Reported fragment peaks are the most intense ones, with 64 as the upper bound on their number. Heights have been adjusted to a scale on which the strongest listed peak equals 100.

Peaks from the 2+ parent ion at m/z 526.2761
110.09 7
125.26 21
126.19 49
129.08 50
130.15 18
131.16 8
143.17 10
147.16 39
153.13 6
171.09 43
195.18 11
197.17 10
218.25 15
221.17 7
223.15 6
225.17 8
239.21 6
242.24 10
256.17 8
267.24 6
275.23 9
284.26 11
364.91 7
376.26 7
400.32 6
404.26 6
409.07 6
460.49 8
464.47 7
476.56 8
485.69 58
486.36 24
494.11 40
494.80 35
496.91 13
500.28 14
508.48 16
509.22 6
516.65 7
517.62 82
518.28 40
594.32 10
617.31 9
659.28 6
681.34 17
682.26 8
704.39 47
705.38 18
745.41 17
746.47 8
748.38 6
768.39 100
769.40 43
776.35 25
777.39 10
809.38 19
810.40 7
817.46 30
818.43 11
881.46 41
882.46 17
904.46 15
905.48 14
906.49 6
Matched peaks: [(768.39, "y8"), (517.62, "precursor-H2O^2"), (129.08, "y1-H2O"), (171.09, "b1"), (769.40, "y8 isotope"), (881.46, "y9"), (147.16, "y1"), (817.46, "b8-NH3"), (681.34, "y7"), (745.41, "b7-H2O"), (882.46, "y9 isotope"), (218.25, "y2"), (905.48, "b9"), (284.26, "b2"), (818.43, "b8-NH3 isotope"), (594.32, "y6"), (143.17, "a1"), (746.47, "b7-H2O isotope"), (256.17, "a2"), (682.26, "y7 isotope"), (376.26, "y4"), (906.49, "b9 isotope"), (659.28, "b6-NH3"), (267.24, "b2-NH3")]
Match: [Acetyl]-KLSSAM[Oxidation]SAAK 90%
Mods: acetylation on the N-terminus and oxidation on M6 | Elemental formula: C43H78N12O16S | Calculated mass: 1050.5379 Da | Matched intensity: 49% | Bonds covered: 7 of 9 | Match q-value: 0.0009 | Measured neutral mass: 1050.538 Da | Order taken from the database: A5-M6, S7-A8

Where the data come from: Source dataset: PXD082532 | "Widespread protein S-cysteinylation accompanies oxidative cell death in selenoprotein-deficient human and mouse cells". The study covers Homo sapiens and Mus musculus. Sample details: extract: in-gel tryptic digest. Proteins were subjected to digestion with trypsin. Measured on Orbitrap Fusion Lumos (HCD). Fragment tolerance: 0.5 m/z.